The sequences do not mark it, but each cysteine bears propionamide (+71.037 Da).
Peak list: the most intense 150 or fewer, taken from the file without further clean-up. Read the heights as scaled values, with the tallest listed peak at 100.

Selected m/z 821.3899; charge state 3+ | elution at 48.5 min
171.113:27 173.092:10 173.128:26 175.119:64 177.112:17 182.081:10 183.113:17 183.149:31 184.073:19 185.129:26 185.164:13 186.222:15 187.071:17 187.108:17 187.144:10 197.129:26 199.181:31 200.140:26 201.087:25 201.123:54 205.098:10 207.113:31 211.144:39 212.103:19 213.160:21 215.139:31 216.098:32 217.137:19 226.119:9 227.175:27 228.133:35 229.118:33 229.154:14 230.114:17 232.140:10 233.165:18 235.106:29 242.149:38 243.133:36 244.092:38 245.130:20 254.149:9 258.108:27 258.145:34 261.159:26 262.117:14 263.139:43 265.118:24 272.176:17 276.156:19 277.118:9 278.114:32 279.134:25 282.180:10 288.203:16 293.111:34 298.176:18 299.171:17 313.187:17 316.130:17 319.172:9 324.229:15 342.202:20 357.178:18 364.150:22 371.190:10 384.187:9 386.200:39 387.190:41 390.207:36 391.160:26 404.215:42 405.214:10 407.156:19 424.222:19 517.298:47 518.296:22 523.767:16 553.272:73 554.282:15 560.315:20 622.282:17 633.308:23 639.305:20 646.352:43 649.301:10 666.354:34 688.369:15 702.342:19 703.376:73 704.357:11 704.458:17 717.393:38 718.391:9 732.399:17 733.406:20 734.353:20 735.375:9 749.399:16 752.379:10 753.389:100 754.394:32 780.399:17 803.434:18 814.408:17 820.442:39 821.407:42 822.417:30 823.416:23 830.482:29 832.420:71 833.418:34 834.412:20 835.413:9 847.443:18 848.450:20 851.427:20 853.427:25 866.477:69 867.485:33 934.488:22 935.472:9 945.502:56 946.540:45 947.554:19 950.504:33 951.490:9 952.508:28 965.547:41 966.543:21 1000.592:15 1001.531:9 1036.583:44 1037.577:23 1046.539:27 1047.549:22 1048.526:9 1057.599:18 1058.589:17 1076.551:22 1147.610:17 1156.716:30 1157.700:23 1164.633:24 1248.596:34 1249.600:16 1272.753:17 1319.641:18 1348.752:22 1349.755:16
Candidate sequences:
  YNEFLLAYEAGDMLEWIQEK (confident)
Modified residues: none; Molecular formula: C114H164N24O35S; Error: -1.3 ppm; Explained intensity: 21%; Protein match: Spectrin alpha chain, erythrocytic 1 (SPTA1, P02549); Position in protein: 1082-1101; Measured neutral mass: 2461.148 Da; Residues whose order the peaks leave open: Y1-N2, F4-L6, Y8-E9, G11-D12, E19-K20
Annotated peaks: 244.092 is int(AGD) | 258.108 is int(EAG) | 258.145 is y2-H2O | 276.156 is y2 | 278.114 is b2 | 364.150 is int(AYE) | 371.190 is int(IQE) | 386.200 is y3-H2O | 387.190 is y3-NH3 | 391.160 is int(NEF) | 404.215 is y3 | 405.214 is y3 M+1 | 407.156 is b3 | 517.298 is y4 | 649.301 is b5-H2O | 703.376 is y5 | 780.399 is b6 | 814.408 is y6-H2O | 832.420 is y6 | 833.418 is y6 M+1 | 851.427 is b7 | 945.502 is y7 | 1076.551 is y8 | 1248.596 is y10 | 1249.600 is y10 M+1 | 1319.641 is y11

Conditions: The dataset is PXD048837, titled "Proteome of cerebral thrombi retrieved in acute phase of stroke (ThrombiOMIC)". This sample is of Homo sapiens origin. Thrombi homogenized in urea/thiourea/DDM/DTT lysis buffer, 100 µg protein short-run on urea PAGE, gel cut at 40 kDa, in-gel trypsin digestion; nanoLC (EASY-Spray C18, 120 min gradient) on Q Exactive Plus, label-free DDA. Recorded for this sample: material: cerebral thrombus; clinical group: acute ischemic stroke with large vessel occlusion; treatment: mechanical thrombectomy; extract: gel portion 130-40 kDa, in-gel tryptic digest. Peptides were produced with trypsin as the protease. Fragmentation = HCD.